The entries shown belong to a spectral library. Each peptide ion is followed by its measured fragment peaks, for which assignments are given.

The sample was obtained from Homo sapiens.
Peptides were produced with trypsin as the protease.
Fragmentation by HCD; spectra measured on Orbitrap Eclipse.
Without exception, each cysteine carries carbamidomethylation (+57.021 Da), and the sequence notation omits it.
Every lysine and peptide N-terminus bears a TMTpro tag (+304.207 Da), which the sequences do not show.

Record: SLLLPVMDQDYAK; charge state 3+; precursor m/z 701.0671
110.071 (32)
118.762 (21)
120.081 (138)
125.453 (18)
136.075 (143) "immonium Y"
140.645 (18)
159.091 (19)
169.133 (249) "int PV-CO"
175.119 (140)
181.061 (26)
181.606 (32)
181.612 (146)
183.149 (40) "int LP-CO"
197.128 (209) "int PV"
198.087 (19)
199.071 (20)
207.113 (18)
211.144 (18) "int LP"
213.087 (37)
216.098 (28) "int DQ-CO"
219.079 (24) "int MD-CO"
226.082 (37)
227.066 (67)
230.170 (121)
232.177 (38)
233.180 (48)
244.092 (139) "int DQ"
247.074 (45) "int MD"
251.102 (27)
282.072 (22)
286.165 (23)
302.173 (26)
305.214 (140) "cleaved tag"
323.224 (21)
324.082 (19)
328.169 (42) "int PVM"
342.093 (88)
359.119 (89) "int DQD"
366.253 (37)
375.132 (42) "int MDQ"
376.251 (47)
388.287 (63)
390.302 (23)
392.246 (167) "b1"
404.282 (45)
414.779 (71)
418.298 (57)
443.195 (134) "int PVMD"
450.316 (32)
451.319 (619) "y1"
460.222 (32)
461.304 (23)
477.336 (60) "a2"
487.319 (66) "b2-H2O"
490.160 (67) "int MDQD"
505.330 (443) "b2"
506.289 (52)
517.366 (60)
521.356 (22)
522.357 (495) "y2"
532.341 (29)
547.315 (24)
564.404 (21)
565.362 (21)
588.404 (40)
590.419 (103) "a3"
600.402 (22) "b3-H2O"
604.398 (23)
617.417 (18)
618.414 (958) "b3"
623.317 (45)
668.270 (19)
675.435 (23)
685.419 (232) "y3"
686.280 (86) "int PVMDQD"
703.502 (86) "a4"
713.380 (22)
720.404 (19)
730.496 (28)
731.498 (999) "b4"
766.404 (36)
782.435 (20) "y4-H2O"
800.446 (134) "y4"
828.550 (48) "b5"
834.446 (45)
851.417 (37)
899.623 (25) "a6"
911.477 (29) "y5-NH3"
927.618 (146) "b6"
928.504 (33) "y5"
953.448 (28)
962.452 (23)
970.966 (39)
971.468 (100)
973.975 (143)
985.966 (19)
986.967 (20)
1043.530 (44) "y6"
1174.571 (22) "y7"
1175.572 (23) "y7 13C"
Confidence: 0.99

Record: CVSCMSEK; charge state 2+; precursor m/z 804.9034
173.149 (60)
175.118 (123)
179.169 (39)
181.612 (216)
230.169 (633)
232.176 (91)
233.179 (253)
248.193 (61)
305.213 (488) "cleaved tag"
315.128 (38)
347.136 (47) "int VSC"
360.198 (53)
362.234 (120)
374.234 (100)
388.286 (136)
437.248 (312) "a1"
444.287 (56)
451.318 (673) "y1"
464.240 (43)
465.243 (999) "b1"
473.302 (54)
477.687 (34)
492.239 (80)
509.303 (43)
511.787 (48)
525.784 (198)
536.316 (216) "a2"
564.311 (502) "b2"
574.311 (40)
574.812 (46)
580.360 (269) "y2"
623.345 (66) "a3"
638.344 (44)
651.343 (333) "b3"
652.797 (36)
655.408 (34)
667.391 (467) "y3"
672.369 (49)
674.318 (58)
679.356 (42)
720.363 (60)
741.286 (44)
750.392 (58)
759.396 (43)
782.398 (43)
783.377 (210) "a4"
793.362 (94) "b4-H2O"
795.896 (96) "p-H2O++"
798.431 (253) "y4"
811.372 (507) "b4"
851.404 (92)
851.475 (46)
852.475 (74)
878.450 (57)
885.358 (35)
888.366 (43)
889.374 (43)
890.375 (53)
899.390 (49)
914.417 (138) "a5"
916.417 (87)
942.411 (383) "b5"
958.460 (271) "y5"
971.510 (59)
1001.447 (97) "a6"
1011.435 (61) "b6-H2O"
1015.438 (43)
1022.563 (41)
1027.481 (34) "y6-H2O"
1029.442 (284) "b6"
1045.491 (493) "y6"
1050.559 (104)
1130.490 (120) "a7"
1140.475 (106) "b7-H2O"
1144.558 (217) "y7"
1150.473 (46)
1158.485 (400) "b7"
1159.507 (38)
1176.495 (131)
1222.508 (38)
1224.513 (43)
1247.702 (49)
1298.557 (42)
1300.559 (40)
1304.589 (215)
1362.664 (50)
1376.632 (60)
1379.631 (227)
1423.650 (37)
1429.658 (38)
1430.654 (84)
1433.660 (70)
1434.661 (73)
1435.661 (90)
1447.666 (409)
1448.662 (630)
1451.670 (632)
1452.673 (662)
1452.805 (40)
1453.677 (903)
Confidence: 0.99

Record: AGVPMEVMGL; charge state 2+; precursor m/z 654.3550
120.080 (77)
143.118 (17)
153.102 (16)
155.117 (17)
159.091 (12)
181.611 (118)
189.069 (54) "int MG"
189.123 (69) "y2"
201.105 (61) "int PM-CO"
201.123 (17)
203.121 (31) "int VM-CO"
229.100 (96) "int PM"
230.170 (20)
231.115 (16) "int VM"
261.090 (21) "int ME"
266.674 (12)
277.118 (14)
288.137 (12) "int VMG"
305.214 (20) "cleaved tag"
315.200 (201)
320.163 (34) "y3"
330.148 (31)
346.139 (15)
348.256 (15) "a1"
358.143 (277) "int PME"
360.157 (11) "int MEV"
376.251 (79) "b1"
418.298 (37)
433.272 (200) "b2"
445.242 (14)
451.320 (28)
457.211 (28) "int VPME"
504.346 (163) "a3"
531.339 (17)
532.341 (999) "b3"
533.325 (111)
579.379 (13)
629.391 (11) "b4"
699.399 (52)
717.409 (57)
732.438 (33) "a5"
760.433 (182) "b5"
803.498 (14)
830.494 (23)
861.480 (38) "a6"
889.476 (357) "b6"
988.544 (43) "b7"
Confidence: 0.99

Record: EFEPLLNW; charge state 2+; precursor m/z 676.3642
112.489 (88)
112.515 (62)
112.518 (94)
112.521 (58)
112.540 (52)
112.570 (60)
112.576 (54)
118.651 (74)
118.663 (49)
118.679 (75)
118.682 (88)
118.685 (77)
118.706 (58)
118.728 (59)
118.739 (73)
120.081 (120) "immonium F"
125.333 (57)
125.354 (56)
125.364 (86)
125.367 (74)
125.370 (67)
125.378 (53)
125.393 (64)
125.428 (59)
140.546 (91)
140.550 (82)
140.557 (56)
140.575 (58)
140.609 (51)
149.158 (53)
149.170 (48)
149.193 (58)
149.198 (60)
149.226 (60)
149.263 (51)
149.273 (55)
158.658 (48)
158.663 (55)
158.668 (64)
158.677 (74)
158.682 (53)
158.699 (61)
158.732 (54)
158.780 (48)
159.091 (168) "immonium W"
169.037 (48)
169.064 (65)
169.097 (78)
180.517 (73)
180.523 (72)
181.605 (78)
181.612 (999)
183.149 (87)
188.070 (211)
193.181 (48)
193.188 (70)
193.336 (51)
201.087 (54)
207.233 (68)
207.279 (54)
207.330 (54)
211.144 (82)
222.868 (63)
222.883 (56)
222.891 (51)
222.918 (59)
222.945 (52)
228.134 (62)
229.119 (49)
230.170 (63)
237.049 (50)
240.350 (49)
240.387 (53)
243.076 (82)
244.364 (48)
260.005 (59)
260.016 (49)
260.088 (50)
260.103 (65)
285.087 (75)
302.113 (149) "y2-NH3"
302.572 (53)
305.214 (69) "cleaved tag"
319.140 (87) "y2"
418.299 (169)
434.257 (349) "b1"
451.321 (68)
517.365 (58)
566.346 (59)
581.326 (207) "b2"
590.347 (226)
601.206 (50)
604.398 (70)
682.372 (111) "a3"
710.368 (755) "b3"
807.418 (130) "b4"
892.508 (89) "a5"
920.504 (244) "b5"
1112.544 (52)
1249.405 (57)
Confidence: 0.98